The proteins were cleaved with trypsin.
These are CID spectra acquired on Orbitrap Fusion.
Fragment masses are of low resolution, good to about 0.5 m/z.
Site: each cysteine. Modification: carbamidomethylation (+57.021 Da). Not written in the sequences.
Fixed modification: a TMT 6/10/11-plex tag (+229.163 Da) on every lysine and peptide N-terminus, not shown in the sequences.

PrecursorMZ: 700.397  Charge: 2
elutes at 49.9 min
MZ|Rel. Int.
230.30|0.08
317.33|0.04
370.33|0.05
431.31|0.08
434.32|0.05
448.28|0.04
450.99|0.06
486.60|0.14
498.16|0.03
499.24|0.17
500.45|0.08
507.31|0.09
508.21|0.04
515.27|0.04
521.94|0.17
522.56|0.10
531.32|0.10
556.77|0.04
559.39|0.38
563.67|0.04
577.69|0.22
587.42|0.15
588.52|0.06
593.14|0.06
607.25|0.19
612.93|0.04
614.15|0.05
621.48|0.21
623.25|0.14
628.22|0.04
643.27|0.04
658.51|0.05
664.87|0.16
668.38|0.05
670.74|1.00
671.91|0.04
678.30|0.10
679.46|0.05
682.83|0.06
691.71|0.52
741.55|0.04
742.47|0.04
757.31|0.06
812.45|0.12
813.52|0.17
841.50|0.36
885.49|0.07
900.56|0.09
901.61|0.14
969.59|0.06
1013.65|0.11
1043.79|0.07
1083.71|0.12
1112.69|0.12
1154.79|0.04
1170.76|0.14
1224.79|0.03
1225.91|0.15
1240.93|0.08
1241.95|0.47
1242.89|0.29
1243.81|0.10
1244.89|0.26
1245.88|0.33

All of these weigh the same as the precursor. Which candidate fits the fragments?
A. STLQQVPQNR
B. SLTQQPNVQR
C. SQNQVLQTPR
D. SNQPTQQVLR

SNQPTQQVLR, option D.

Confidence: 99%
Peaks accounted for: parent-H2O++ at 691.71; b3 at 559.39; y7 at 841.50; b9 at 1225.91; b8 at 1112.69; y9 at 1083.71; b7 at 1013.65; a3 at 531.32; b2 at 431.31; b6 at 885.49; y8 at 969.59; y3-NH3 at 370.33; b1 at 317.33